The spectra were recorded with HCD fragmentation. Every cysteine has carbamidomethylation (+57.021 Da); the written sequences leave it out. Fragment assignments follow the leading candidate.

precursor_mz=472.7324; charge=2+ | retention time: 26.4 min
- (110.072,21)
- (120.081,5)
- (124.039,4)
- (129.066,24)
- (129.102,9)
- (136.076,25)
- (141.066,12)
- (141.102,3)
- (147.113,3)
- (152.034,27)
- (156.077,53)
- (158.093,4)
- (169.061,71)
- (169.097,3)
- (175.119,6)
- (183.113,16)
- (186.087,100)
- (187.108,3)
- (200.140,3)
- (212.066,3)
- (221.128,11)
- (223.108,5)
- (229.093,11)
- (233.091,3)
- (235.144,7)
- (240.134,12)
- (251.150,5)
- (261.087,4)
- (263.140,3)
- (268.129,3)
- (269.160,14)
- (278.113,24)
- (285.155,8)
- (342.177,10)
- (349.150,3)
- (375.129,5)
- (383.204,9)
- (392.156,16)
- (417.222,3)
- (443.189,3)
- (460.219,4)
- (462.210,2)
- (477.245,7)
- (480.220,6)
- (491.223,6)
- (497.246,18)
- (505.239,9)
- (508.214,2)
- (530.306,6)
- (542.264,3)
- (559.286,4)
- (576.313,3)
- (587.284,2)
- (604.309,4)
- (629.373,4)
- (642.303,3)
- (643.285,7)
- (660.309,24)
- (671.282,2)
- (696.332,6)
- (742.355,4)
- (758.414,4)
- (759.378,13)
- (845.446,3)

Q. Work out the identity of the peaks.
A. imm. H (110.072); imm. Y (136.076); y1 (156.077); a2 (158.093); b2-NH3 (169.061); b2 (186.087); NN internal (229.093); VY-CO internal (235.144); y2-H2O (251.150); VY internal (263.140); b3-NH3 (268.129); y2 (269.160); YN internal (278.113); b3 (285.155); NNL internal (342.177); y3 (383.204); YNN internal (392.156); y4-NH3 (480.220); VYNN internal (491.223); y4 (497.246); QVYN internal (505.239); y5-NH3 (643.285); y5 (660.309); y6-NH3 (742.355); y6 (759.378)

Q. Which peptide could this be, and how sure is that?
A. GQVYNNLH
Probability correct: 99%
Other contenders: none

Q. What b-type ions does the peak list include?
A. b2 and b3.

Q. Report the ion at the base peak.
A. At m/z 186.087 the ion is b2, which denotes the first 2 residues (GQ), charge 1+.